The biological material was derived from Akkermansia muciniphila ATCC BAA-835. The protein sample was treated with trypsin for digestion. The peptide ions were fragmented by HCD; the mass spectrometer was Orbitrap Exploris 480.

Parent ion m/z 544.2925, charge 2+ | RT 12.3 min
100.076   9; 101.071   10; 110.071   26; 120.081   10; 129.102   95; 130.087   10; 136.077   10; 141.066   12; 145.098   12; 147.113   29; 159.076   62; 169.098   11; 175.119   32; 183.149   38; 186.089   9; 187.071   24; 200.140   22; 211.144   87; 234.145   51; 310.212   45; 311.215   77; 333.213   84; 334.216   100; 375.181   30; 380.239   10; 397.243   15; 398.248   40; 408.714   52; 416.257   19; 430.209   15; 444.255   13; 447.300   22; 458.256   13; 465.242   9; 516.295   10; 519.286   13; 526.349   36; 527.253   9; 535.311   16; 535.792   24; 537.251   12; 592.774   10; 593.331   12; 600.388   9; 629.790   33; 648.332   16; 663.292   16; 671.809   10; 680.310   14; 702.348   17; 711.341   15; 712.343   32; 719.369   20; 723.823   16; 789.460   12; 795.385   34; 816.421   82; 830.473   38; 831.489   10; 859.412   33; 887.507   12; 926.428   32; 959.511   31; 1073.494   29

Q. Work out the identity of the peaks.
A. 175.119 -> y1; 519.286 -> y5; 648.332 -> y6; 719.369 -> y7; 816.421 -> y8; 408.714 -> y8(2+); 159.076 -> b2; 702.348 -> y7-NH3; 141.066 -> b2-H2O

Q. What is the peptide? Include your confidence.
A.
1) ASIPAETTAAR (0.99)

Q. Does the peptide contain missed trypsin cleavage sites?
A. No missed sites.

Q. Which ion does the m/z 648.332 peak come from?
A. m/z 648.332 is labelled y6, which refers to the last 6 residues (ETTAAR), charge 1+.

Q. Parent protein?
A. Trigger factor (tig, B2UQZ3), residues 17 to 27.

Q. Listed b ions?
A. b2.